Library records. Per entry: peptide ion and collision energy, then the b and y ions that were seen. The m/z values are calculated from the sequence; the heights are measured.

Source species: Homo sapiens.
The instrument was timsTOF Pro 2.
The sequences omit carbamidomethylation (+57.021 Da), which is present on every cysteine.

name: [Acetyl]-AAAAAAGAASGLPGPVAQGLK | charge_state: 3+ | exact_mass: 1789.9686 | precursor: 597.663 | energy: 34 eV
#m/z;INTENSITY;annotation
256.1292;33.5;b3+
317.2183;47.3;y3+
327.1663;100.0;b4+
398.2034;94.2;b5+
433.7584;72.3;y9++
445.2769;42.3;y4+
469.2405;61.5;b6+
516.3140;41.5;y5+
526.2620;23.8;b7+
597.2991;37.7;b8+
597.8457;47.3;y13++
615.3824;42.3;y6+
712.4352;32.7;y7+
755.3682;70.0;b10+
769.4567;48.1;y8+
866.5095;70.8;y9+
1036.6150;38.1;y11+
1194.6841;42.3;y13+
$$$$

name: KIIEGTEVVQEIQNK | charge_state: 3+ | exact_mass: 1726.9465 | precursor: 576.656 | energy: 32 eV
#m/z;INTENSITY;annotation
261.1557;34.3;y2+
502.2984;44.3;y4+
541.3344;34.0;b5+
594.3170;23.3;y10++
631.3409;39.0;y5+
642.3821;41.8;b6+
759.3995;52.5;y6+
771.4247;100.0;b7+
858.4680;44.7;y7+
870.4931;15.4;b8+
957.5364;28.0;y8+
969.5615;40.3;b9+
$$$$

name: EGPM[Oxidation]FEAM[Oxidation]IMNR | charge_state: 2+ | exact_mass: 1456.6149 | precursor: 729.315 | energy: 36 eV
#m/z;INTENSITY;annotation
284.1241;22.0;b3+
289.1619;26.9;y2+
420.2024;100.0;y3+
431.1595;20.0;b4+
533.2864;20.5;y4+
578.2279;16.0;b5+
680.3218;45.2;y5+
707.2705;10.9;b6+
751.3589;100.0;y6+
778.3076;15.3;b7+
880.4016;43.7;y7+
1027.4700;16.8;y8+
1038.4271;30.3;b9+
1174.5054;4.7;y9+
$$$$